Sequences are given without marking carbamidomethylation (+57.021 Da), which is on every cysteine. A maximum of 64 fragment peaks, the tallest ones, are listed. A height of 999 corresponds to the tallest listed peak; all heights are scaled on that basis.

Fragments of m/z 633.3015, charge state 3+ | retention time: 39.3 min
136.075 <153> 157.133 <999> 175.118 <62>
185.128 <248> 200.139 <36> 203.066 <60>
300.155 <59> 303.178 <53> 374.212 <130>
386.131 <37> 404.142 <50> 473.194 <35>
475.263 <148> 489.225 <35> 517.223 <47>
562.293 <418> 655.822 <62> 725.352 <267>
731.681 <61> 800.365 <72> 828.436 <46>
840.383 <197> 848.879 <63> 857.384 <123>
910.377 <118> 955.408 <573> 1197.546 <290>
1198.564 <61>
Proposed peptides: {"AIDSSNLK[GG]DDYSTAQR": "99%"}
Modified residues: a diglycine remnant of ubiquitin on K8
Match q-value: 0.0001
From protein: PCI domain-containing protein 2 (Pcid2, Q8BFV2)
Location: 194-209
Taxon: Mus musculus
Measured neutral mass: 1896.883 Da
Identified fragments:
- a2, 157.133
- y8, 955.408
- y5, 562.293
- y9, 1197.546
- y6, 725.352
- b2, 185.128
- y7, 840.383
- Imm-Y, 136.075
- y4, 475.263
- y3, 374.212
- y14^2, 857.384
- y14-17^2, 848.879
- y1, 175.118
- y10^2, 655.822
- DS internal, 203.066
- b3, 300.155
- y2, 303.178
- DSSN internal, 404.142
- K[GG]DD internal, 473.194

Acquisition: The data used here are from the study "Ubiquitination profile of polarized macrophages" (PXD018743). The sample analysed here came from Mus musculus. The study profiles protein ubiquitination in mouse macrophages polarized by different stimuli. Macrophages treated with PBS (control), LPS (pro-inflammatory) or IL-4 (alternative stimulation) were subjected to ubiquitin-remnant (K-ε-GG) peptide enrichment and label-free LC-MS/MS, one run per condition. Sample conditions: material: macrophages; treatment: lipopolysaccharide; extract: K-ε-GG ubiquitin remnant peptide enrichment. Protease used: trypsin. Fragment spectra were generated by HCD and measured on Q Exactive.